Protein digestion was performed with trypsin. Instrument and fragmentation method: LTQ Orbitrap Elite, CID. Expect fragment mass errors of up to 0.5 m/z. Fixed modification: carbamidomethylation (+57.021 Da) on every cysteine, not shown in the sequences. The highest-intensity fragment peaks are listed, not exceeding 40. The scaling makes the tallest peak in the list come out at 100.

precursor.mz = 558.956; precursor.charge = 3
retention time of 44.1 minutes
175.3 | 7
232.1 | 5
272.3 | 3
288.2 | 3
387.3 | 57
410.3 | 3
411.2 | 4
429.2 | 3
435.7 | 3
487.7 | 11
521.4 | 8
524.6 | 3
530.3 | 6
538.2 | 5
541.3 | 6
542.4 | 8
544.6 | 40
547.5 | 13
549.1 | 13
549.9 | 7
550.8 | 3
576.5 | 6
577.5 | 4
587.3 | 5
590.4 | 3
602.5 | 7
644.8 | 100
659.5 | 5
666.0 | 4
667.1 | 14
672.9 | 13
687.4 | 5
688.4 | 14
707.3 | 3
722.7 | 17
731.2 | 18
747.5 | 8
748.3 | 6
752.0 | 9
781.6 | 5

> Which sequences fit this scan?
LTKEFSVYMTKDGR (almost certain)

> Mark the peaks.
{"175.3": "y1", "232.1": "y2", "576.5": "y5", "707.3": "y6", "667.1": "y11^2", "731.2": "y12^2", "487.7": "y12^3", "781.6": "y13^2", "722.7": "b12^2", "688.4": "b6-H2O"}